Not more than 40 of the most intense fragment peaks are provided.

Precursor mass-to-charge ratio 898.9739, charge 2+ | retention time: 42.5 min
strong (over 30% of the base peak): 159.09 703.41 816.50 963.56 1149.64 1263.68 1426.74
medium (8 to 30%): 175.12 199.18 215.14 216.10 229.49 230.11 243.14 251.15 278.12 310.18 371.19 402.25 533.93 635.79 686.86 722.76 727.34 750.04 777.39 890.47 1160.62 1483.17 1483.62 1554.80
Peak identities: 175.12 = y_1 +R, 402.25 = y_3 +NL, 703.41 = y_6 +STL, 816.50 = y_7 +I, 963.56 = y_8 +F, 1149.64 = y_9 +W, 1263.68 = y_10 +N, 1426.74 = y_11 +Y, 1554.80 = y_12 +Q, 243.14 = b_2 +IE, 371.19 = b_3 +Q, 215.14 = a_2, 890.47 = prec-NH3++, 278.12 = int. YN, 159.09 = immonium W
Candidate: IEQYNWFISTLNLR
Conf.: 99%
Modifications: none
Formula: C84H125N21O23
Monoisotopic mass: 1795.9257 Da
Error: +4.2 ppm
Observed mass: 1795.933 Da
Order not fixed by the main ion series: I1-E2, S9-L11, N12-L13

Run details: Enzymatic digestion was performed using trypsin. These are HCD spectra.